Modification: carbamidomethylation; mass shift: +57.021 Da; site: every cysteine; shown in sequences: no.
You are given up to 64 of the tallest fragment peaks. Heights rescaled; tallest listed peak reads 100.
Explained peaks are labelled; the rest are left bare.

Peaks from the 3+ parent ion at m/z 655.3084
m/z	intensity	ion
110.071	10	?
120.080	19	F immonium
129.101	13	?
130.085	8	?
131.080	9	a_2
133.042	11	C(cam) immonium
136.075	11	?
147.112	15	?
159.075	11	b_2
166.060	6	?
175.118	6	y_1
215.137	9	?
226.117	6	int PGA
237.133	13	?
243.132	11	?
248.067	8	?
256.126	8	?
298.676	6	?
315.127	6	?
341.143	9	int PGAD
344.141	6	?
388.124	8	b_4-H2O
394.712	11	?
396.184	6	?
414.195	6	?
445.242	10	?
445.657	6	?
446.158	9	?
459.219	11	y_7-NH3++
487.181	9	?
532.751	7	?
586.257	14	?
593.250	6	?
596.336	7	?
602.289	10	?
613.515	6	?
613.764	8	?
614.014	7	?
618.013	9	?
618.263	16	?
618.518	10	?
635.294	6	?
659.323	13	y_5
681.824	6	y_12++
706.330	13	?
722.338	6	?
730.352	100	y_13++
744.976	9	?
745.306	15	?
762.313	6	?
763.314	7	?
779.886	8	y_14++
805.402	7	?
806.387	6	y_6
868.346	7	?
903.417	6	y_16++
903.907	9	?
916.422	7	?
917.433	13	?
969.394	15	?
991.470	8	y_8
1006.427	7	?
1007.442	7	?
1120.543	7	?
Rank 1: SASCVPGADKGQFPNLCR - 0.90
Modifications: only the fixed ones; Error: -0.3 ppm; Share of listed intensity explained: 36%; Cleavages seen: 8 of 17; Precursor neutral mass: 1962.903 Da; Peptide ends: one end was not made by the enzyme; Order taken from the database: S1-A2, S3-C4, G7-K10, G11-Q12, P14-C17

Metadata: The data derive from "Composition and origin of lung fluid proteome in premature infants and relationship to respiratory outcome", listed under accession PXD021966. Sample source (organism): Homo sapiens. Conditions of this sample: material: tracheal aspirate; clinical group: intubated premature infant with lung injury. The proteins were cleaved with trypsin. The instrument in this experiment was Q Exactive; ions were fragmented by HCD.